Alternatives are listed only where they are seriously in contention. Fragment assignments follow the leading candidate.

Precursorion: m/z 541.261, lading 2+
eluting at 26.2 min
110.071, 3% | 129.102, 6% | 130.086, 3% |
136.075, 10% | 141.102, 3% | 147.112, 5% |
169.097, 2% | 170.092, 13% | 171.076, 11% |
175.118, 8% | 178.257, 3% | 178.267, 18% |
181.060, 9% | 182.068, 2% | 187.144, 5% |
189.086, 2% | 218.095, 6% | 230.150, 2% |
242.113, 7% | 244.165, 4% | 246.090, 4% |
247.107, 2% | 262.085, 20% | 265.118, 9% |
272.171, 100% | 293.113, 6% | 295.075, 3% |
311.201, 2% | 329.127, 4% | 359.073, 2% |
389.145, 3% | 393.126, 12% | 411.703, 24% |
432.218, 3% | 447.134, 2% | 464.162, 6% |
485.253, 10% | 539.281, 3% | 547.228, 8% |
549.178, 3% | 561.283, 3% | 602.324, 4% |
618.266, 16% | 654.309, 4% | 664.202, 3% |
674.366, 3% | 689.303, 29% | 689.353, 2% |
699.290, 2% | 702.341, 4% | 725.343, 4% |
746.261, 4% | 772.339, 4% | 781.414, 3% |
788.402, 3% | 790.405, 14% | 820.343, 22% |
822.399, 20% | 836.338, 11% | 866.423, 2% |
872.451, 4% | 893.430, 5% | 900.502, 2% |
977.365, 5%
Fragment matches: y1 (147.112), y5 (539.281), y6 (654.309), y7 (725.343), y8 (822.399), y8(2+) (411.703), y9 (893.430), b2 (189.086), y1-18 (129.102), y1-17 (130.086), b2-18 (171.076), b3-18 (242.113)
Assignment: STAPAN[Deamidated]FSSAK (prob. 0.99)
Modifications: deamidation on N6 | Chemical formula: C46H72N12O18 | Monoisotopic mass: 1080.5088 Da | Matched intensity: 18% | Bond coverage: 6 of 10 | Protein: Leukocyte surface antigen CD47 (CD47, A0A096NQZ6) | Location: 75-85 | Precursor neutral mass: 1080.507 Da

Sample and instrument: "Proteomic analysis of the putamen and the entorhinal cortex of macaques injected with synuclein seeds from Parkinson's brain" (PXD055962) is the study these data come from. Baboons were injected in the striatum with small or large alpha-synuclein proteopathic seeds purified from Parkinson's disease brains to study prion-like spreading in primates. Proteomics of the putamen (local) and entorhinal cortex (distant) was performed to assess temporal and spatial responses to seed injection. Experimental condition: organism: Papio (baboon). Protease for the digest: trypsin. MS instrument: Orbitrap Fusion Lumos | fragmentation: HCD.